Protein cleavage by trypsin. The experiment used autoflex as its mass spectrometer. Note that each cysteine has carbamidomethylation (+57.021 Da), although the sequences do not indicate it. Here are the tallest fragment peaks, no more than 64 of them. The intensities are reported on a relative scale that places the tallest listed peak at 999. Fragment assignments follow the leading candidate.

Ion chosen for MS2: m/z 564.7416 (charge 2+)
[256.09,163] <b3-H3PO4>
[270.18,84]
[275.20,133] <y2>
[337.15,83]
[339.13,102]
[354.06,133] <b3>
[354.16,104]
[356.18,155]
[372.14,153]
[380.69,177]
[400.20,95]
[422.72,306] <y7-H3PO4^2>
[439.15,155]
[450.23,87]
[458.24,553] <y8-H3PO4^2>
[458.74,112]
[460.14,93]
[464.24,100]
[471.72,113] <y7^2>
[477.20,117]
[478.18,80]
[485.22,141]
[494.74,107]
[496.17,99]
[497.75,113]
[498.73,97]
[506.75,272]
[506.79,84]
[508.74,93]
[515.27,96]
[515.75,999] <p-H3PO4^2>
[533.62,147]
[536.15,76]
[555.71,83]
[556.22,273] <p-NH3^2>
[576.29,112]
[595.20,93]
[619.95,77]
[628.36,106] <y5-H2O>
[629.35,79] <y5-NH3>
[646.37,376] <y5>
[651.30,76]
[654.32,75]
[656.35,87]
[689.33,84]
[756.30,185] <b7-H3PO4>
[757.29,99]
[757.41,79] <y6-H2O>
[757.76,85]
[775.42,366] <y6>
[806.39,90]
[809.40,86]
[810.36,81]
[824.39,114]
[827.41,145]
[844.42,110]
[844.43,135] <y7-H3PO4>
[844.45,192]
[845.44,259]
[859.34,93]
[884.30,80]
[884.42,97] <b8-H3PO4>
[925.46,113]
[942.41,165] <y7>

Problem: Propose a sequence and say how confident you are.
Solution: DAS(+79.97)EEELKK, probability 0.99

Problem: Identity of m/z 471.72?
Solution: The signal at m/z 471.72 corresponds to y7^2, namely the last 7 residues (SEEELKK), charge 2+.